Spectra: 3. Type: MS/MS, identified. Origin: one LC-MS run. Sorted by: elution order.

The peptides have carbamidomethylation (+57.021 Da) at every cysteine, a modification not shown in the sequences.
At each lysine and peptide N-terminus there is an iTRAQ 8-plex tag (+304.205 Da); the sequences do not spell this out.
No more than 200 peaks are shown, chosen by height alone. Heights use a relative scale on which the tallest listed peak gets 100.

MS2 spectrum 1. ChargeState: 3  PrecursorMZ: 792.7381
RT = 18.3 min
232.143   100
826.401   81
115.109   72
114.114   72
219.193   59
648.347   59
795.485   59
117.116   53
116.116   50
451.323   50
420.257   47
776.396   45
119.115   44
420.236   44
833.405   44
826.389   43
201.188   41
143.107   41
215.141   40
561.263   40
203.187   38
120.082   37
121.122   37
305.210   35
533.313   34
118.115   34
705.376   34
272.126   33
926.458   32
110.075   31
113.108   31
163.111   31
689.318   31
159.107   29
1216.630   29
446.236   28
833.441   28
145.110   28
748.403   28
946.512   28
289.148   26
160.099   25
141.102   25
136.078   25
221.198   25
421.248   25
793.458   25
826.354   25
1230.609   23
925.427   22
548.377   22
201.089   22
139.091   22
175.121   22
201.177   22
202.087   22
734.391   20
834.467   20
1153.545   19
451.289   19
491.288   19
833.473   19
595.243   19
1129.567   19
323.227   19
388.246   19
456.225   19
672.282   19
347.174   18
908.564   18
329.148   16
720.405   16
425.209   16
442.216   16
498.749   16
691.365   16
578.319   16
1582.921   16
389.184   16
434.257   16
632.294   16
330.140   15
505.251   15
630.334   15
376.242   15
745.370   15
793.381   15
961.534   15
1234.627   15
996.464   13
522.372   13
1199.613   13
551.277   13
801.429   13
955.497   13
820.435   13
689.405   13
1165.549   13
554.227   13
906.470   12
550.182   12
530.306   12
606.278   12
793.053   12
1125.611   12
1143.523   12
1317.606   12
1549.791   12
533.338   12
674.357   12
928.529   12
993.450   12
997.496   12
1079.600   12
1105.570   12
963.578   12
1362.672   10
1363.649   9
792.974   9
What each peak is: 175.121 [y(1)] | 232.143 [y(2)] | 347.174 [y(3)] | 446.236 [y(4)] | 561.263 [y(5)] | 689.318 [y(6)] | 826.389 [y(7)] | 498.749 [y(9) 2+] | 1230.609 [y(11)] | 1317.606 [y(12)] | 420.236 [b(1)] | 533.313 [b(2)] | 330.140 [y(3)-NH3] | 272.126 [y(5)-H2O 2+] | 672.282 [y(6)-NH3] | 630.334 [b(3)-NH3] | 1129.567 [b(9)-NH3] | 1216.630 [b(10)-NH3] | 113.108 [tag reporter] | 114.114 [tag reporter] | 115.109 [tag reporter] | 116.116 [tag reporter] | 117.116 [tag reporter] | 118.115 [tag reporter] | 119.115 [tag reporter] | 121.122 [tag reporter]
Candidates, best first: {"DINGAGINSSFAVHQDVDGR": 0.99}
Modifications: only the fixed ones
Share of listed intensity explained: 31%

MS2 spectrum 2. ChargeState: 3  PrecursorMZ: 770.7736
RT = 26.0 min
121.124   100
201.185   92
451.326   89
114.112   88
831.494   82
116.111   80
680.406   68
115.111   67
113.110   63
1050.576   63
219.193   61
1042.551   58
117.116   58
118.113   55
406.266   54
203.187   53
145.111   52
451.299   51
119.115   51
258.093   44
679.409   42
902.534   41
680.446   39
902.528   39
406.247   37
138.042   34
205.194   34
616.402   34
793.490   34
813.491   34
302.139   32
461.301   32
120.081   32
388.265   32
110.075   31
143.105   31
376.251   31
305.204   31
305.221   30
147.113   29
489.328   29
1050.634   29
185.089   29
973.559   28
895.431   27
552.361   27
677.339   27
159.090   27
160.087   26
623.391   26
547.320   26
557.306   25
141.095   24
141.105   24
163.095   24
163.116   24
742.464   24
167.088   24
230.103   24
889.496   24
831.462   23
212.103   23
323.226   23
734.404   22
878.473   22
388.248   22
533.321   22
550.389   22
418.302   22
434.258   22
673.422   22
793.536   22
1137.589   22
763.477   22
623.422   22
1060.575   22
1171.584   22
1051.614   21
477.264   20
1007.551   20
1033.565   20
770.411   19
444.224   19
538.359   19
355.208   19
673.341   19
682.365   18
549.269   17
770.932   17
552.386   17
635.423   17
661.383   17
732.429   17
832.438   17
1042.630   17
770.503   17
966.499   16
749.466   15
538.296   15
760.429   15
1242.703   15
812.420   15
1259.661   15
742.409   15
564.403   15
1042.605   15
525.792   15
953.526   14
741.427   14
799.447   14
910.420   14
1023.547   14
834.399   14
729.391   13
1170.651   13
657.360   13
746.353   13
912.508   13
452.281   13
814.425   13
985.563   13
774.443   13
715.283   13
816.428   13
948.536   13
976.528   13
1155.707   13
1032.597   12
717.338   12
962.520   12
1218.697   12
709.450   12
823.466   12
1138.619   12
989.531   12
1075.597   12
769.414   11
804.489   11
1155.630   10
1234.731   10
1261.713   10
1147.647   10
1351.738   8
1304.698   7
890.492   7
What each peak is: 451.326 [y(1)] | 552.361 [y(2)] | 623.391 [y(3)] | 793.490 [y(5)] | 953.526 [y(6)] | 477.264 [y(6) 2+] | 1050.576 [y(7)] | 525.792 [y(7) 2+] | 406.266 [b(1)] | 616.402 [b(3)] | 673.422 [b(4)] | 831.494 [b(6)] | 902.528 [b(7)] | 973.559 [b(8)] | 1060.575 [b(9)] | 388.248 [y(5)-H2O 2+] | 1033.565 [y(7)-NH3] | 813.491 [b(6)-H2O] | 1242.703 [b(11)-H2O] | 1032.597 [a(9)] | 113.110 [tag reporter] | 114.112 [tag reporter] | 115.111 [tag reporter] | 116.111 [tag reporter] | 117.116 [tag reporter] | 118.113 [tag reporter] | 119.115 [tag reporter]
Candidates, best first: {"TPIGSAAASLSPCLGATK": 0.99}
Modifications: only the fixed ones
Share of listed intensity explained: 29%

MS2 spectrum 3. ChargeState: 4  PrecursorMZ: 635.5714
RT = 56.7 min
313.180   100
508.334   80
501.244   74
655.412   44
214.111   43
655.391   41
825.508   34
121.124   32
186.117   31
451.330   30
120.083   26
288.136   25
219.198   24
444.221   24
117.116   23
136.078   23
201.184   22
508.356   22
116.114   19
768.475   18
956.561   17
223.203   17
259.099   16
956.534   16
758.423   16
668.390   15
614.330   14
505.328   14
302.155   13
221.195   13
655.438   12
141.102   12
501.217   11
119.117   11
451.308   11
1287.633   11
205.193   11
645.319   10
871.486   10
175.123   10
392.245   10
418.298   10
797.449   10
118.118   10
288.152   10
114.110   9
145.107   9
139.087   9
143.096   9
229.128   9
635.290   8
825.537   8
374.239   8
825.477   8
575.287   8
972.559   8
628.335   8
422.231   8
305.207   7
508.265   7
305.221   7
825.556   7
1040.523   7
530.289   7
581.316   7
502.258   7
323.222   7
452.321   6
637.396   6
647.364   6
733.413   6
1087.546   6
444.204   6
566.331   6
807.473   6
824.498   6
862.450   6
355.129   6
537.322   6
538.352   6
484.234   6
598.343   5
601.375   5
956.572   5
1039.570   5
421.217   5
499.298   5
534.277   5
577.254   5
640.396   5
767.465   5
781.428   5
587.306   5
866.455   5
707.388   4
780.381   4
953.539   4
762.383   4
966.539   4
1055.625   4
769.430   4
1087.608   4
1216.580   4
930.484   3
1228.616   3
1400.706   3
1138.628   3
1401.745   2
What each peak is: 508.265 [y(3)] | 645.319 [y(4)] | 758.423 [y(5)] | 871.486 [y(6)] | 972.559 [y(7)] | 1087.546 [y(8)] | 1287.633 [y(10)] | 1400.706 [y(11)] | 392.245 [b(1)] | 505.328 [b(2)] | 668.390 [b(3)] | 797.449 [b(4)] | 1040.523 [b(6)] | 640.396 [a(3)] | 136.078 [immonium Y] | 114.110 [tag reporter] | 116.114 [tag reporter] | 117.116 [tag reporter] | 118.118 [tag reporter] | 119.117 [tag reporter]
Candidates, best first: {"SLYEQDVLAEDTILHWFR": 0.90}
Modifications: only the fixed ones
Share of listed intensity explained: 16%

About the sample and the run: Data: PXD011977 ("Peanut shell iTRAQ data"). Species: Arachis hypogaea. Recorded for this sample: run type: fraction series; material: shell; extract: high-pH reversed-phase peptide fraction; itraq channels: mixed treatment conditions. enzyme=trypsin. These spectra were measured on TripleTOF 5600.